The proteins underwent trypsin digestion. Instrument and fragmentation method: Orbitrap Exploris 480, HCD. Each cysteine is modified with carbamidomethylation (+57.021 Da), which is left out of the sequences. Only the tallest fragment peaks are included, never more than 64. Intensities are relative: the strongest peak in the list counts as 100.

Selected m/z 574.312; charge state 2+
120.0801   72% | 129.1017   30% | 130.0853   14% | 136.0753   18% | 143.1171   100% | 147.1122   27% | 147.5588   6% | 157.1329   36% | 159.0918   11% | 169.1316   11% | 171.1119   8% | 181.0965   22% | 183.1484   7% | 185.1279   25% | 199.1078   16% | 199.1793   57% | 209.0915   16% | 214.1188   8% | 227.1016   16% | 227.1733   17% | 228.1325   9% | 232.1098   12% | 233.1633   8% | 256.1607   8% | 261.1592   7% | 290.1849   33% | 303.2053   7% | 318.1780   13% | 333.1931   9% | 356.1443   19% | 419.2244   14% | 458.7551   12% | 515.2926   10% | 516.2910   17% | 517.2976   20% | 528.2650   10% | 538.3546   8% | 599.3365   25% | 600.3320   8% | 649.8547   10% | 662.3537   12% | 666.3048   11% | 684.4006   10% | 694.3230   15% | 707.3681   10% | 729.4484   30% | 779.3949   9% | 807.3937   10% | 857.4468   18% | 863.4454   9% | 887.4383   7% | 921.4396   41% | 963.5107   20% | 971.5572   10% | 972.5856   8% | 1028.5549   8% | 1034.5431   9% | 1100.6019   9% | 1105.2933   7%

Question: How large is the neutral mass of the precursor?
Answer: The expression (m/z − 1.00728) × 2 evaluates to 1146.609 Da.

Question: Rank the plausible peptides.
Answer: ILNIDM(+15.99)VWK - 99%

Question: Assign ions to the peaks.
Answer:
- a2, 199.1793
- y7, 921.4396
- y1-H2O, 129.1017
- y1, 147.1122
- y7-CH4SO, 857.4468
- b2, 227.1733
- y5, 694.3230
- y1-NH3, 130.0853
- immonium W, 159.0918
- y4-CH4SO, 515.2926
- y6, 807.3937
- y8, 1034.5431
- y2, 333.1931

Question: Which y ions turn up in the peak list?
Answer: y1, y2, y5, y6, y7 and y8.

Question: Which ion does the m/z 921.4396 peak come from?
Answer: It is y7 at m/z 921.4396: the last 7 residues (NIDMVWK), charge 1+.